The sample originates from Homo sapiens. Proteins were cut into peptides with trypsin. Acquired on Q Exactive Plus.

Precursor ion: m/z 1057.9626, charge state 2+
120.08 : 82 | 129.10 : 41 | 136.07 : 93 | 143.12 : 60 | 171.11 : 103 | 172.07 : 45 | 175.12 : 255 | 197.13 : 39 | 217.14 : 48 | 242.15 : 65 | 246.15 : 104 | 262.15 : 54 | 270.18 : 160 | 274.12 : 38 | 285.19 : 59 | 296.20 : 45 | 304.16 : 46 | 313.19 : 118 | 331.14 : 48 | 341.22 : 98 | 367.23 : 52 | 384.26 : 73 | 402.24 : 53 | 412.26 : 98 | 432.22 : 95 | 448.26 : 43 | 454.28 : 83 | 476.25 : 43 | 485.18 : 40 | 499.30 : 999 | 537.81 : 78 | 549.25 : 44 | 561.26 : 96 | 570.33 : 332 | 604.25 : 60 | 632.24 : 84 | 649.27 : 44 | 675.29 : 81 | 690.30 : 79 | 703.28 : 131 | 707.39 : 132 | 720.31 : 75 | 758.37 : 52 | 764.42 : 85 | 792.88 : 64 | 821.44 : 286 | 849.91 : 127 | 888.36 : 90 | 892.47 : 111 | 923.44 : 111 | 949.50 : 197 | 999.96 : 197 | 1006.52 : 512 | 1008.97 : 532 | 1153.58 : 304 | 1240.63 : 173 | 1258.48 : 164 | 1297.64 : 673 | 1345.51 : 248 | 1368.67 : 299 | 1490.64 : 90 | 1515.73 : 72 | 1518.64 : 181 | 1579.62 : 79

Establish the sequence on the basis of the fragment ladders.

The precursor m/z of 1057.9626 at charge 2+ translates to a neutral mass of 2113.911 Da.

y fragments, read from the C-terminus, starting with one water and one proton (19.018):
y1 175.12: +156.10 = R
y2 246.15: +71.03 = A
y 402.24: +156.09 = a gap consistent with R, or G + V
y 499.30: +97.06 = P
y 570.33: +71.03 = A
y 707.39: +137.06 = H
y 764.42: +57.03 = G
y 821.44: +57.02 = G
y 892.47: +71.03 = A
y 949.50: +57.03 = G
y 1006.52: +57.02 = G
y 1153.58: +147.06 = F
y 1240.63: +87.05 = S
y 1297.64: +57.01 = G
y 1368.67: +71.03 = A
y 1515.73: +147.06 = F
From the final y ion to the full peptide (MH+): 599.19 = an unassigned stretch

The steps fix (599.19 Da)FAGSFGGAGGHAP(156.09 Da)AR, where a mass stands for residues that they leave open.

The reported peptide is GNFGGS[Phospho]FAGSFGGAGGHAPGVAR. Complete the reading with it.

599.19: GNFGGS[Phospho], 599.174 by calculation
156.09: GV, 156.090 by calculation
Its calculated mass is 2113.912 Da, and the precursor gives 2113.911.

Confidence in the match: 0.99
Annotated peaks: 120.08 [immonium F], 143.12 [int. VA-CO], 171.11 [int. VA], 172.07 [b2], 175.12 [y1], 246.15 [y2], 402.24 [y4], 499.30 [y5], 570.33 [y6], 649.27 [b7-H3PO4], 707.39 [y7], 720.31 [b8-H3PO4], 758.37 [y17 2+], 764.42 [y8], 792.88 [y18-H3PO4 2+], 821.44 [y9], 849.91 [y20-H3PO4 2+], 892.47 [y10], 923.44 [y21-H3PO4 2+], 949.50 [y11], 1006.52 [y12], 1008.97 [parent-H3PO4 2+], 1153.58 [y13], 1240.63 [y14], 1297.64 [y15], 1368.67 [y16], 1515.73 [y17], 1518.64 [b18-H3PO4]